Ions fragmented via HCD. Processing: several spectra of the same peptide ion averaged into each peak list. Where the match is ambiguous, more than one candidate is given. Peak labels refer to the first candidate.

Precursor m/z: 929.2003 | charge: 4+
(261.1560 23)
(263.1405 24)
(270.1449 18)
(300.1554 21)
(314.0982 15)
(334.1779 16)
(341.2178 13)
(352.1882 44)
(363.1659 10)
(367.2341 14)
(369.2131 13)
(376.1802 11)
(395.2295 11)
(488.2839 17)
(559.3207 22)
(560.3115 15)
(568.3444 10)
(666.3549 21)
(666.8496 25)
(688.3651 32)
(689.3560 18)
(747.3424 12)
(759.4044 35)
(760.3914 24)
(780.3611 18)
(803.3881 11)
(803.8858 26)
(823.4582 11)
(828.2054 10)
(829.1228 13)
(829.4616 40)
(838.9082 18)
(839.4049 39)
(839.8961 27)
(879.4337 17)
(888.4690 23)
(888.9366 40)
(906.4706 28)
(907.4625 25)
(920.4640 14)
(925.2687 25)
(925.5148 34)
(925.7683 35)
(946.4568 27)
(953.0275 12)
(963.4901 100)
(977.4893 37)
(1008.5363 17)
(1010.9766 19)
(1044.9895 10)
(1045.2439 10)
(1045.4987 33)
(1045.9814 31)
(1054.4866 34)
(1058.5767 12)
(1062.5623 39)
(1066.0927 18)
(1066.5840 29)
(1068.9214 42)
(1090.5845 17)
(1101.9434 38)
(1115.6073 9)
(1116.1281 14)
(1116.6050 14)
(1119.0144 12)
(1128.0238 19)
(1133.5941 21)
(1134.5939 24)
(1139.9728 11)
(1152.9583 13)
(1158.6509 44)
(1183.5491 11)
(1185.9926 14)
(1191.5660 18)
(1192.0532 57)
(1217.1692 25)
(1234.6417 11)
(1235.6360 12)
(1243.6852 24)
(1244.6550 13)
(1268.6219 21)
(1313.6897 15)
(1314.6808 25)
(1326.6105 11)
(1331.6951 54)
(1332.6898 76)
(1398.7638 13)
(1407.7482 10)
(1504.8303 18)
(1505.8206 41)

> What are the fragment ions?
261.1560 y2
488.2839 y4
559.3207 y5
688.3651 y6
759.4044 y7
906.4706 y8
963.4901 y9
1062.5623 y10
1133.5941 y11
1234.6417 y12
1331.6951 y13
666.3549 y13++
568.3444 b5
747.3424 b12++
803.8858 b13++
839.4049 b14++
888.9366 b15++
946.4568 b16++
1010.9766 b17++
1054.4866 b18++
1128.0238 b19++
1192.0532 b20++
1326.6105 b23++
888.4690 y8-H2O
1313.6897 y13-H2O
1314.6808 y13-NH3
838.9082 y16-NH3++
823.4582 b7-H2O
1045.9814 b18-NH3++
1119.0144 b19-H2O++
1183.5491 b20-NH3++
270.1449 int(PTA)
363.1659 int(SFQ)
369.2131 int(PTAV)
666.8496 y13++ 13C
839.8961 b14++ 13C
907.4625 y8 13C
1134.5939 y11 13C
1235.6360 y12 13C
1332.6898 y13 13C

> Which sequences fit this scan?
KKPVN(+0.98)SWTC(+57.02)EDFLAVDESFQPTAVGFAEALNNK
Conf.: 99%
Other candidates: n/a

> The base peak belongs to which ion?
Ion: y9. m/z: 963.4901. Corresponds to the last 9 residues (GFAEALNNK), charge 1+.

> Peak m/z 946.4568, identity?
The ion at m/z 946.4568 is b16++, corresponding to the first 16 residues (KKPVNSWTCEDFLAVD), charge 2+.

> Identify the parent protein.
Acid stress chaperone HdeA (hdeA, P0AES9), residues 31 to 63.